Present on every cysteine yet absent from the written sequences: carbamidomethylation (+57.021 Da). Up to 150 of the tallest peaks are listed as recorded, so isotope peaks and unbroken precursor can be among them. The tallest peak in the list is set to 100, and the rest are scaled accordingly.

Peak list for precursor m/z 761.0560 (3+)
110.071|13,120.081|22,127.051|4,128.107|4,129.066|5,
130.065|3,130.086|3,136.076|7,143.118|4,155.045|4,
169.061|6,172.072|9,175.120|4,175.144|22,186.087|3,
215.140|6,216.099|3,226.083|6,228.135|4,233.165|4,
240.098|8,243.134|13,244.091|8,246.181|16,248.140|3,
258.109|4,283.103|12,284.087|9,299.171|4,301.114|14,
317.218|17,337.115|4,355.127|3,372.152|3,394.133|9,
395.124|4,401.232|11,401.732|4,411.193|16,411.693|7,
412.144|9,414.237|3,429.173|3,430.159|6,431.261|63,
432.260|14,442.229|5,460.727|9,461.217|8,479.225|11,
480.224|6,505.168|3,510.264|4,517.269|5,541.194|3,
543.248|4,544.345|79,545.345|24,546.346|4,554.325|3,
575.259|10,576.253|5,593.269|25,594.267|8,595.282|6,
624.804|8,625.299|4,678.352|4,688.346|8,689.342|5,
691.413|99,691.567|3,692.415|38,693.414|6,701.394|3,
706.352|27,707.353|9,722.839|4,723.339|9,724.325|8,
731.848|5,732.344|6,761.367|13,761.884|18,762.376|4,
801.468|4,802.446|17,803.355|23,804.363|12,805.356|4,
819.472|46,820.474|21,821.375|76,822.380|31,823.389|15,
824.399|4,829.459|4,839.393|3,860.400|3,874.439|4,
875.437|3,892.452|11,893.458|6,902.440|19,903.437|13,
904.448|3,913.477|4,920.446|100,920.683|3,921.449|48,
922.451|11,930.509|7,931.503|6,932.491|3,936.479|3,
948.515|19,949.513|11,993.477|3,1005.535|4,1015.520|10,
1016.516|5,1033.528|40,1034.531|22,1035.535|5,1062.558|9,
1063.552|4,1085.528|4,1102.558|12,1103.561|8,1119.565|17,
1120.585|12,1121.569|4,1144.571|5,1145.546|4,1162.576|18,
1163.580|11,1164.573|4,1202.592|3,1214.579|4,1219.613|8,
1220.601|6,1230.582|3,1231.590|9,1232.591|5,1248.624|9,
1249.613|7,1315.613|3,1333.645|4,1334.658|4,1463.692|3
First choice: no peptide assigned

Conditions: Sample source (organism): Mus musculus. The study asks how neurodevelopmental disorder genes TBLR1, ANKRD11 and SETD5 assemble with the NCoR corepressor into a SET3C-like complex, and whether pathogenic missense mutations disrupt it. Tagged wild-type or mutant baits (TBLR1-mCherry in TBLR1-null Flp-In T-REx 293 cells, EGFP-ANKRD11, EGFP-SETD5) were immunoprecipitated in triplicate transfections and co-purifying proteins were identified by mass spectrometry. The sample: strain: Flp-In T-REx 293; material: cells; genotype: TBLR1 knockout; treatment: bait: wild-type TBLR1-mCherry. Protein cleavage by trypsin. Tandem mass spectra were obtained by HCD.